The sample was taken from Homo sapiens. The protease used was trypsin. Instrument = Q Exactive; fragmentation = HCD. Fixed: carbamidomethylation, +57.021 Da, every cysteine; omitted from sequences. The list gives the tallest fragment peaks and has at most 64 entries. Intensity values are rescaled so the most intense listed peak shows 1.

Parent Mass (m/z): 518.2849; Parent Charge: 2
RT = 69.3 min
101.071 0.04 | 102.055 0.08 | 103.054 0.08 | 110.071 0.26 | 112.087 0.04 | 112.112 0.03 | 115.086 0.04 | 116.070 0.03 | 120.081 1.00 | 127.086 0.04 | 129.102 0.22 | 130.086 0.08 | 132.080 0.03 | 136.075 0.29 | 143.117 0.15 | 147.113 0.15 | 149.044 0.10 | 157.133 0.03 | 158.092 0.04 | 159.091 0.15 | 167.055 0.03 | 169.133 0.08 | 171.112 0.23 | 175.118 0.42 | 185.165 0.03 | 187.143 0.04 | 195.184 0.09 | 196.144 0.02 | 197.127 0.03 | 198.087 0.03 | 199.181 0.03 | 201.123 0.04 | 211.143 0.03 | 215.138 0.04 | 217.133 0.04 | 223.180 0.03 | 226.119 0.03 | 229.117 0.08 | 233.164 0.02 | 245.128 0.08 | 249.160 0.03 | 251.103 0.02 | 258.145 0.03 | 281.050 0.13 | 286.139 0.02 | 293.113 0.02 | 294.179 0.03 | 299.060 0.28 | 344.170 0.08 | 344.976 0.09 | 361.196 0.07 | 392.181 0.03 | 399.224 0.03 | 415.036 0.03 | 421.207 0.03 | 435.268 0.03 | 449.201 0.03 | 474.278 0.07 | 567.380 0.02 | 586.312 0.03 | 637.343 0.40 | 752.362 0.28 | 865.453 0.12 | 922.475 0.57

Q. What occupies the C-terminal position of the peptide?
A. Arginine, R.

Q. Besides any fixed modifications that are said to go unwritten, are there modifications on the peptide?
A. No.

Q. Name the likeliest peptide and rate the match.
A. IGLDYLWR - very strong

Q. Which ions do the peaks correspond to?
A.
  922.475 y7
  175.118 y1
  637.343 y4
  136.075 immonium Y
  171.112 b2
  159.091 immonium W
  143.117 a2
  865.453 y6
  344.170 y2-NH3
  229.117 internal LD
  361.196 y2
  474.278 y3
  201.123 internal LD-CO
  158.092 y1-NH3
  112.087 immonium R-NH3
  449.201 internal GLDY
  399.224 b4
  392.181 internal LDY
  286.139 internal GLD

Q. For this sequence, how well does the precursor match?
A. The m/z calculates to 518.2847, so the error is +0.3 ppm.

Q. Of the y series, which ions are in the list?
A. y1, y2, y3, y4, y6 and y7.

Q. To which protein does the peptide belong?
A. Ubiquitin carboxyl-terminal hydrolase 9X (USP9X, Q93008), residues 769 to 776; number of other genes with the same peptide: 1.